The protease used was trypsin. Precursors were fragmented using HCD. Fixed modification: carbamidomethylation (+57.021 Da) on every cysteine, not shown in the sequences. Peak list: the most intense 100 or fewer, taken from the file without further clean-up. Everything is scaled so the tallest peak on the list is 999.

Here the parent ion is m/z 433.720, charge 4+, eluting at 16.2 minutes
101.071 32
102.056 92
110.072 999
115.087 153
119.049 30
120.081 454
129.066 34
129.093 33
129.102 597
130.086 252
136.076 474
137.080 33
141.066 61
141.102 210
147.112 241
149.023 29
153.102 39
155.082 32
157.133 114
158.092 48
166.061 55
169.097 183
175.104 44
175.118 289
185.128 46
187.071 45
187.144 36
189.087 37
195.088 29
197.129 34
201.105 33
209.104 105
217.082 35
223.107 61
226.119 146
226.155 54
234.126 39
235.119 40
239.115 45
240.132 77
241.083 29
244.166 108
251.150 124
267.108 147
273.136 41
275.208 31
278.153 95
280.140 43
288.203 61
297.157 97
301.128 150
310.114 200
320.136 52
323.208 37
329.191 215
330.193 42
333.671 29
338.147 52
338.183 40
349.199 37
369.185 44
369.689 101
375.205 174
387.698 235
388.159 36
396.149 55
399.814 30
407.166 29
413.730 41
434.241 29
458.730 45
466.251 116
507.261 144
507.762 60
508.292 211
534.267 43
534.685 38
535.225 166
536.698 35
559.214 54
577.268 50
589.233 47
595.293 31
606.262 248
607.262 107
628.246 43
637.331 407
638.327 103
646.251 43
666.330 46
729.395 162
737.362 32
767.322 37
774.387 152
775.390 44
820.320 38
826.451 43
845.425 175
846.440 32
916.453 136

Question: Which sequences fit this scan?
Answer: N[Deamidated]GHPQALPAAHEAVYR (prob. 99%)

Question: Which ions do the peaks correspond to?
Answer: 175.12 [y1] | 338.18 [y2] | 508.29 [y4] | 637.33 [y5] | 774.39 [y6] | 387.70 [y6++] | 845.43 [y7] | 916.45 [y8] | 458.73 [y8++] | 507.26 [y9++] | 310.11 [b3] | 407.17 [b4] | 535.23 [b5] | 606.26 [b6] | 158.09 [y1-NH3] | 589.23 [b6-NH3] | 240.13 [internal PAA] | 280.14 [internal AAH] | 297.16 [internal PQA] | 320.14 [internal AHE-H2O] | 338.15 [internal AHE] | 577.27 [internal PAAHEA] | 101.07 [imm(Q)] | 102.06 [imm(E)] | 110.07 [imm(H)] | 136.08 [imm(Y)] | 137.08 [imm(Y) isotope] | 507.76 [y9++ isotope] | 607.26 [b6 isotope] | 775.39 [y6 isotope]

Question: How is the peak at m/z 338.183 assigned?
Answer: The annotation at m/z 338.183 is y2, which stands for the last 2 residues (YR), charge 1+.

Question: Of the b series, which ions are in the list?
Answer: b3, b4, b5 and b6.

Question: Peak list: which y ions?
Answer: y1, y2, y4, y5, y6, y7, y8 and y9.

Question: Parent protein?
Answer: LisH domain-containing protein ARMC9 (ARMC9, Q7Z3E5), residues 681 to 696.